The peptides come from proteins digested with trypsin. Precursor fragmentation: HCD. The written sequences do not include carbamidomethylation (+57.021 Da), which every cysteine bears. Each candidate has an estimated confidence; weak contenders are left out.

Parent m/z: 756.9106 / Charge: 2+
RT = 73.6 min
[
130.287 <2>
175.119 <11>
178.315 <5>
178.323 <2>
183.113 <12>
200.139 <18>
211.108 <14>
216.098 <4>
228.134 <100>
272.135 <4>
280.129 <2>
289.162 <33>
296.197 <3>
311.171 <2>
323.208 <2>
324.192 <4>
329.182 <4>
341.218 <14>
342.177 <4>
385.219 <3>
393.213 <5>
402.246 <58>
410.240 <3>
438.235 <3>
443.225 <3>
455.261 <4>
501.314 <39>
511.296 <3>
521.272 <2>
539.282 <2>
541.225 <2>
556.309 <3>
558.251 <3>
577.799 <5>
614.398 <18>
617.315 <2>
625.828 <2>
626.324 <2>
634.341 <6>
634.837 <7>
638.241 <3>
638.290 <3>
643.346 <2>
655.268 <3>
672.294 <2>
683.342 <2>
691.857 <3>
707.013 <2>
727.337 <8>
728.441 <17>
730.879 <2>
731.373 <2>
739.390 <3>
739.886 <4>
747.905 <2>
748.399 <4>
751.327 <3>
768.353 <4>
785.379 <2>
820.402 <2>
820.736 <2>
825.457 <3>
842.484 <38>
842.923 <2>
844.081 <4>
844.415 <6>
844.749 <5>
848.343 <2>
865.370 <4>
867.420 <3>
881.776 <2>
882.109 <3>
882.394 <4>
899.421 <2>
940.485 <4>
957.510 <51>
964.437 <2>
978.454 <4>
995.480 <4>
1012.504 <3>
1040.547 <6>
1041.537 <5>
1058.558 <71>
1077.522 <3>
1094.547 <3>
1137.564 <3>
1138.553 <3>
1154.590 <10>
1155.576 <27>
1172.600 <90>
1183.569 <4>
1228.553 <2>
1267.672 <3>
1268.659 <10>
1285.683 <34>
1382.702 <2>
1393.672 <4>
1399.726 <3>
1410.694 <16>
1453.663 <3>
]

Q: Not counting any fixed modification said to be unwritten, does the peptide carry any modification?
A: No, nothing to report.

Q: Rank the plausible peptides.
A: LNLNTDNNLVINR (almost certain)

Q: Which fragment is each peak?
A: y1 175.119, a2 200.139, b2-NH3 211.108, int. NT 216.098, b2 228.134, y2-NH3 272.135, y2 289.162, int. LNT-H2O 311.171, b3-H2O 323.208, b3-NH3 324.192, int. LNT 329.182, b3 341.218, int. NLN 342.177, y3-NH3 385.219, y3 402.246, b4-NH3 438.235, int. NLNT 443.225, b4 455.261, y4 501.314, y9-NH3^2 521.272, b5-NH3 539.282, b5 556.309, y10-H2O^2 577.799, y5 614.398, y11-H2O^2 634.341, y11-NH3^2 634.837, y11^2 643.346, y12-NH3^2 691.857, y6 728.441, precursor-H2O^2 747.905, precursor-NH3^2 748.399, b7-NH3 768.353, b7 785.379, y7-NH3 825.457, y7 842.484, b8-NH3 882.394, b8 899.421, y8-NH3 940.485, y8 957.510, b9-NH3 995.480, b9 1012.504, y9-H2O 1040.547, y9-NH3 1041.537, y9 1058.558, b10-NH3 1094.547, y10-H2O 1154.590, y10-NH3 1155.576, y10 1172.600, y11-H2O 1267.672, y11-NH3 1268.659, y11 1285.683, y12-NH3 1382.702, y12 1399.726

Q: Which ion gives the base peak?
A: mz=228.134; ion=b2; description=the first 2 residues (LN), charge 1+